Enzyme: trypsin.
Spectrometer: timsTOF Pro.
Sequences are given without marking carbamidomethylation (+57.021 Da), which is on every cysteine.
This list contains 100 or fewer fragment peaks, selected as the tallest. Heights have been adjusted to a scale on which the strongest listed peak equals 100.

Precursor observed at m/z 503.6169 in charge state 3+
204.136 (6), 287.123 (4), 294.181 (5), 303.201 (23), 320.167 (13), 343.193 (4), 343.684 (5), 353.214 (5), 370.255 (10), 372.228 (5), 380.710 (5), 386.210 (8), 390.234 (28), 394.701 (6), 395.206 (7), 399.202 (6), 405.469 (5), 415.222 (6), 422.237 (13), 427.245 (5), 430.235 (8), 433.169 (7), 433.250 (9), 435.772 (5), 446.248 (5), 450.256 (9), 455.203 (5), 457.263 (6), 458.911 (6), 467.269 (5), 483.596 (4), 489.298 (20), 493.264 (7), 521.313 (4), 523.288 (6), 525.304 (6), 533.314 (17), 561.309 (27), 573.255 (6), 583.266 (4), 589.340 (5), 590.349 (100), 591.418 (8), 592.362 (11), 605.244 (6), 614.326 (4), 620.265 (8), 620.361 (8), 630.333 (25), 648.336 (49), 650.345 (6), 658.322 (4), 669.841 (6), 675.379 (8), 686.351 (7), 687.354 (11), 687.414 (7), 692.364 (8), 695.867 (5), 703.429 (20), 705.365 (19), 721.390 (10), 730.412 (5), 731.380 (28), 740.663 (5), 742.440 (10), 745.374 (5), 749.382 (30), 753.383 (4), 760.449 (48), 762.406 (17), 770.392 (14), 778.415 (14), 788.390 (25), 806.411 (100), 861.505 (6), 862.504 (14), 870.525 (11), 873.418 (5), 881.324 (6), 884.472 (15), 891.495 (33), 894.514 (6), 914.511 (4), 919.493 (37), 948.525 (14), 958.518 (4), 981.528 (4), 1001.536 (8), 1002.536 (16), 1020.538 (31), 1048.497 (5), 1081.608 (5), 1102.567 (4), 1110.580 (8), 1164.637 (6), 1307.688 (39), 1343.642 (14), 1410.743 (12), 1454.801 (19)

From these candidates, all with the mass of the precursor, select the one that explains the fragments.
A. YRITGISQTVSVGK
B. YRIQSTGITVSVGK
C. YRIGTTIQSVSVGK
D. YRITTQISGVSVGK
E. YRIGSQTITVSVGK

Select B (YRIQSTGITVSVGK). Tally of matched b and y ions: 9 for A, 17 for B, 9 for C, 7 for D and 12 for E.

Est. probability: 99%
What each peak is:
204.136,y2
303.201,y3
320.167,b2
343.193,int. VSVG
372.228,y4-H2O
390.234,y4
394.701,b7-H2O++
433.250,b3
489.298,y5
533.314,a4
561.309,b4
590.349,y6
630.333,b5-H2O
648.336,b5
703.429,y7
721.390,a6
731.380,b6-H2O
742.440,y8-H2O
749.382,b6
760.449,y8
778.415,a7
788.390,b7-H2O
806.411,b7
861.505,y9
891.495,a8
919.493,b8
948.525,y10
1002.536,b9-H2O
1020.538,b9
1102.567,b10-NH3